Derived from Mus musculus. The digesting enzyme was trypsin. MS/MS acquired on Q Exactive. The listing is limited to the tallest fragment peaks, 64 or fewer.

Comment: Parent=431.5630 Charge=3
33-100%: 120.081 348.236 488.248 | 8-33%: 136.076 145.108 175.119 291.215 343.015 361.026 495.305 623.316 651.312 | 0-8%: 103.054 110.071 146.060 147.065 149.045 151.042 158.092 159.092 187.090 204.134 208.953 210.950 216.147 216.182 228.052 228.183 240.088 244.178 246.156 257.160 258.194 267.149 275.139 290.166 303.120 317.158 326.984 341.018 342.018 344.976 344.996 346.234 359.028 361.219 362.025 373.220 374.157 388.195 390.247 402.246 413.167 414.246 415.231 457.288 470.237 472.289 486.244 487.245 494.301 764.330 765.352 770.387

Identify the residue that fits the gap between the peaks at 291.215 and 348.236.
Delta = 57.021; match: glycine (G) (residue mass 57.021).

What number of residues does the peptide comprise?
Its length is 8 residues.

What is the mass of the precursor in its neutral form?
Taking the proton mass 1.00728 off the m/z and then multiplying by 3 gives 1291.667 Da.

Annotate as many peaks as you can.
291.22	y1 +K(+144.10)
348.24	y2 +G
495.31	y3 +F
244.18	b1 +(+144.10)-V
373.22	b2 +E
488.25	b3 +D
651.31	b4 +Y
470.24	b3-H2O
216.18	a1
623.32	a4
120.08	F immonium
136.08	Y immonium
145.11	whole tag

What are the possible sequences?
(+144.10)-VEDYFFGK(+144.10)
Estimated confidence: 0.99